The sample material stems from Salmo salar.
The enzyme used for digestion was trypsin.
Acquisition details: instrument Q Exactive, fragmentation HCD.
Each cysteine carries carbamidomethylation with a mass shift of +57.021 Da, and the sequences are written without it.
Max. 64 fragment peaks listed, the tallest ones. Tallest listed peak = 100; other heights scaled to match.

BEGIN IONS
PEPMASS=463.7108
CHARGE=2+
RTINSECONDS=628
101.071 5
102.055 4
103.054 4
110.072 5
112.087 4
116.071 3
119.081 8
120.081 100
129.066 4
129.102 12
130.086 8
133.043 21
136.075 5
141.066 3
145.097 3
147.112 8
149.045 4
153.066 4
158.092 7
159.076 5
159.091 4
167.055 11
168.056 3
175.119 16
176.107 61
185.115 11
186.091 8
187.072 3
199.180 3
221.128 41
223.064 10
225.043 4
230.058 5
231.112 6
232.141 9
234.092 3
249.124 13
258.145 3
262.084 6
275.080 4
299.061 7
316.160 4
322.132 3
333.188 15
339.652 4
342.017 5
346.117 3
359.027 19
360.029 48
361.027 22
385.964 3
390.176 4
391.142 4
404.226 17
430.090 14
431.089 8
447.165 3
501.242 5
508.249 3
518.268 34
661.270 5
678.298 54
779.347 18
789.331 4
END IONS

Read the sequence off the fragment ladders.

In neutral form, the 2+ precursor at m/z 463.7108 has a mass of 925.407 Da.

Here is the y series, read from the C-terminus and starting from water plus a proton (19.018):
y1 175.119: +156.101 = R
y2 232.141: +57.022 = G
y3 333.188: +101.047 = T
y4 404.226: +71.038 = A
y5 518.268: +114.042 = N
y6 678.298: +160.030 = C(+57.02)
y7 779.347: +101.049 = T
MH+ - last y ion: 147.07 = F

The peptide FTCNATGR is the match, with a theoretical mass of 925.408 Da.

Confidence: high
Explained peaks: 175.119 is y1 +R; 232.141 is y2 +G; 333.188 is y3 +T; 404.226 is y4 +A; 518.268 is y5 +N; 678.298 is y6 +C; 339.652 is y6²⁺; 779.347 is y7 +T; 390.176 is y7²⁺; 249.124 is b2 +FT; 158.092 is y1-NH3; 316.160 is y3-NH3; 501.242 is y5-NH3; 661.270 is y6-NH3; 231.112 is b2-H2O; 391.142 is b3-H2O; 221.128 is a2; 141.066 is int. TG-H2O; 159.076 is int. TG; 234.092 is int. TC-CO; 262.084 is int. TC; 275.080 is int. CN; 346.117 is int. CNA; 447.165 is int. TCNA; 112.087 is imm(R-NH3); 120.081 is imm(F); 133.043 is imm(C(cam))